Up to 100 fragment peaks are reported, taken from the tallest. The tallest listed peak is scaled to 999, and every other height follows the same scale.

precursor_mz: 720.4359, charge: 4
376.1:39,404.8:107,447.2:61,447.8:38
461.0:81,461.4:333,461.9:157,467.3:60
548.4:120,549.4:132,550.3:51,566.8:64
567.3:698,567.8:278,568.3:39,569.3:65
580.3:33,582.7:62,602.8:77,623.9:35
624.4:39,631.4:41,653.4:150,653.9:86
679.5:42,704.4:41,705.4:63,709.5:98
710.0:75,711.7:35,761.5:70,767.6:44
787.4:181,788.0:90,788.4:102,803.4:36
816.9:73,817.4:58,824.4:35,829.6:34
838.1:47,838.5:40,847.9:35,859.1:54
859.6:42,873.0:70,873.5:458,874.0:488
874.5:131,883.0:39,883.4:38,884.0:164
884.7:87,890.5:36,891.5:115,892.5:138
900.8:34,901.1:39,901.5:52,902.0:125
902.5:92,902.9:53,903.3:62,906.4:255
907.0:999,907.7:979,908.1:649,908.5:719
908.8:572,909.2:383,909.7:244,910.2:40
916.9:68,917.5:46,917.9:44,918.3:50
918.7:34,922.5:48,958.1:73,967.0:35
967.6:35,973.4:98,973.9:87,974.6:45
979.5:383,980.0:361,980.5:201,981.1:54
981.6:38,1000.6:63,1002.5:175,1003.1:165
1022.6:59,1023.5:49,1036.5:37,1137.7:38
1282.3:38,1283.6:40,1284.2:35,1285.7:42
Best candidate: (+304.21)-AK(+304.21)LPDATPTELAELVNK(+304.21)R (99%)
Modifications: a TMTpro tag on the N-terminus, a TMTpro tag on K2 and a TMTpro tag on K17; Chemical formula: C110[13C]21H223N27[15N]6O37; Calculated monoisotopic mass: 2877.7109 Da; Precursor error: +1.2 ppm; Explained intensity: 19%; Backbone bonds with an ion: 7 of 17; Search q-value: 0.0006; Protein: Vitamin D-binding protein (GC, F6WR51); Protein positions: 444-461; Precursor neutral mass: 2877.714 Da; Residues whose order the peaks leave open: P4-A6, P8-E13, L14-K17
Fragment annotation:
- b1, 376.1
- b2++, 404.8
- b3++, 461.4
- b5++ or y7++, 567.3
- b7++ or y15+++, 653.4
- y11++, 787.4
- y12++, 838.1
- y13++ or b11++, 873.5
- b17+++, 902.5
- b13++, 973.4
- y15++, 979.5

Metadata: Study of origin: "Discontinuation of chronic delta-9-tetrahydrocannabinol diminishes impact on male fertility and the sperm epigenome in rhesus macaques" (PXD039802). The origin of the sample is Macaca mulatta. Experimental condition: run type: fraction series; material: seminal fluid; mixed conditions: pre-THC, moderate THC, heavy THC and post-discontinuation samples plus pooled reference. Enzyme used for proteolysis: trypsin. Instrument of acquisition: Orbitrap Fusion. The fragment scans are low resolution (about ±0.5 m/z).